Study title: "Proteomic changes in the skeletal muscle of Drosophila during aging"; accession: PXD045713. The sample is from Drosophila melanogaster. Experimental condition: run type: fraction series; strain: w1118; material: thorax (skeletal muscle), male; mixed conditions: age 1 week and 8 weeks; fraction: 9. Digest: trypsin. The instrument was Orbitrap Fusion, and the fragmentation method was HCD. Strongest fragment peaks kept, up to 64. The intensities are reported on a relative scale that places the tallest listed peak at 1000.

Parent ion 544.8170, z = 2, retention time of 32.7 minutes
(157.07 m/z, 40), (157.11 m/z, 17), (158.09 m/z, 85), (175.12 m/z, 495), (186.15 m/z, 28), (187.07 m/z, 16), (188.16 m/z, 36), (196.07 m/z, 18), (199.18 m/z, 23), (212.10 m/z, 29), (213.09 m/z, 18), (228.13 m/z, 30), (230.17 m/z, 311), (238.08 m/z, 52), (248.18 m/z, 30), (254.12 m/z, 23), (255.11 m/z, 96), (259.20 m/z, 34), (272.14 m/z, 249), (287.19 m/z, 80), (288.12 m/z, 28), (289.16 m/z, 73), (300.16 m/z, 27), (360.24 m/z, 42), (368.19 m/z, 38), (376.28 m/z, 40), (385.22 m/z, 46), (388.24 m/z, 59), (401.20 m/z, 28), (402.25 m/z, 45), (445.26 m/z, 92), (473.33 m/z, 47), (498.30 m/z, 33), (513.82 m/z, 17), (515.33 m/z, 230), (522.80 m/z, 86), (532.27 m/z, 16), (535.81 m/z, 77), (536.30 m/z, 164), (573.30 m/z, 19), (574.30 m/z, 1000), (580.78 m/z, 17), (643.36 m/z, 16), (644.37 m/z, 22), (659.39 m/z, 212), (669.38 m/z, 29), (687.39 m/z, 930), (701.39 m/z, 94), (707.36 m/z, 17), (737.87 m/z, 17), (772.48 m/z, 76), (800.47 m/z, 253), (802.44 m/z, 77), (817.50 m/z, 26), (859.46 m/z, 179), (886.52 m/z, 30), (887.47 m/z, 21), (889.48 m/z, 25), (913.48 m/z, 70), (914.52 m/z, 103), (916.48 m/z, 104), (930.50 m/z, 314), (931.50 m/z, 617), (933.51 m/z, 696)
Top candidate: [TMT6plex]-GTGELINR, probability 99%
Modifications: a TMT 6/10/11-plex tag on the N-terminus
Molecular formula: C43[13C]4H82N13[15N]O15
Calculated monoisotopic mass: 1087.6189 Da
Cleavages seen: 7 of 7
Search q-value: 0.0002
Precursor neutral mass: 1087.619 Da
Residues whose order the peaks leave open: none
Ions assigned:
175.12,y1 +R
289.16,y2 +N
402.25,y3 +I
515.33,y4 +L
644.37,y5 +E
701.39,y6 +G
802.44,y7 +T
287.19,b1 +[TMT6plex]-G
388.24,b2 +T
445.26,b3 +G
574.30,b4 +E
687.39,b5 +L
800.47,b6 +I
914.52,b7 +N
157.11,y1-H2O
158.09,y1-NH3
272.14,y2-NH3
385.22,y3-NH3
498.30,y4-NH3
669.38,b5-H2O
259.20,a1
360.24,a2
659.39,a5
772.48,a6
886.52,a7
535.81,precursor-H2O^2+
536.30,precursor-NH3^2+
187.07,int(GE)
228.13,int(IN)
288.12,int(TGE)
300.16,int(GEL)
401.20,int(TGEL)
230.17,intact tag